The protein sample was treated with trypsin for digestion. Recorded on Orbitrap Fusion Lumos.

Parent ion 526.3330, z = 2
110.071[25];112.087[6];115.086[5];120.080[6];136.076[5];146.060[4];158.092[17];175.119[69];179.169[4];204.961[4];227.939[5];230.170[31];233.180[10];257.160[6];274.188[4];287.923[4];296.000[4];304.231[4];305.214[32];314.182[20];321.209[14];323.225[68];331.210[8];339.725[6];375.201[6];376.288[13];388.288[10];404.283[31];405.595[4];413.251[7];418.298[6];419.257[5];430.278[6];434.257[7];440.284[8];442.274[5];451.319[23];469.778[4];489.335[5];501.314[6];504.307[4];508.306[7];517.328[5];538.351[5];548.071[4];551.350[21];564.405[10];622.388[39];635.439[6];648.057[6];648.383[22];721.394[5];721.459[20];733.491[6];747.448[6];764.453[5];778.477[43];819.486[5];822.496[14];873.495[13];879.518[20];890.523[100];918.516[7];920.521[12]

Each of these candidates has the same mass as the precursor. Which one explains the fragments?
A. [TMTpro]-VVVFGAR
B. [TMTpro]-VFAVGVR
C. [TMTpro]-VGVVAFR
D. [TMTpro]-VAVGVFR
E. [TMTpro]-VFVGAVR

B, sequence [TMTpro]-VFAVGVR.

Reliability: very strong, 99%
Annotated peaks: 175.119 y1, 778.477 b5, 622.388 b3, 305.214 tag ion, 404.283 b1, 648.383 y6, 551.350 b2, 721.459 b4, 314.182 y3-17, 158.092 y1-17, 376.288 a1, 331.210 y3, 413.251 y4-17, 430.278 y4, 120.080 immonium F, 501.314 y5, 375.201 internal FAVG, 112.087 immonium R-17, 257.160 y2-17, 517.328 precursor-18^2, 274.188 y2